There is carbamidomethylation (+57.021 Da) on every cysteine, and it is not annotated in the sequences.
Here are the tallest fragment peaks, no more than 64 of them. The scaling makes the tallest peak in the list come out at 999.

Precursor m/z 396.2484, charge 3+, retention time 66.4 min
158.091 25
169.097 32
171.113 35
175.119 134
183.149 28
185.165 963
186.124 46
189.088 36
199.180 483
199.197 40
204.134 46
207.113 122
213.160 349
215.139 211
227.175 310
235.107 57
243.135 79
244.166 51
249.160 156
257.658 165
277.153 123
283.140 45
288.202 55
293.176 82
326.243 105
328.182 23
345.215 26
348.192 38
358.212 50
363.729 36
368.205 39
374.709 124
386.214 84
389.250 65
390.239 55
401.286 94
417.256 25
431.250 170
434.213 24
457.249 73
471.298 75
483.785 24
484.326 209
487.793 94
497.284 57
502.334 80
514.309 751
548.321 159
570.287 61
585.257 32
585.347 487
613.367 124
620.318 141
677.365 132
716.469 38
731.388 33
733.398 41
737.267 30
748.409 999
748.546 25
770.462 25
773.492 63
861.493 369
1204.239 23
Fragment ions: {"417.26": "y3 +NRK", "514.31": "y4 +P", "257.66": "y4(2+)", "585.35": "y5 +A", "293.18": "y5(2+)", "748.41": "y6 +Y", "374.71": "y6(2+)", "861.49": "y7 +L", "431.25": "y7(2+)", "487.79": "y8(2+) +I", "213.16": "b2 +LV", "326.24": "b3 +I", "497.28": "y4-NH3", "731.39": "y6-NH3", "185.17": "a2", "169.10": "internal AP", "199.18": "internal IL-CO", "207.11": "internal YA-CO", "227.18": "internal IL", "235.11": "internal YA", "249.16": "internal LY-CO", "277.15": "internal LY", "283.14": "internal APN", "348.19": "internal LYA", "368.21": "internal PNR", "390.24": "internal ILY"}
Top hit: LVILYAPNRK
Conf.: 0.99
Alternative assignments: -
Mods: none; Chemical formula: C56H95N15O13; Calculated mass: 1185.7234 Da; Intensity explained: 71%; Bonds covered: 6 of 9; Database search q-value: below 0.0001; Protein match: Uncharacterized protein (aq_492, O66782); Order not fixed by the main ion series: L1-V2, N8-K10

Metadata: The specimen is from Aquifex aeolicus. Enzyme used for proteolysis: trypsin. These are HCD spectra acquired on Q Exactive.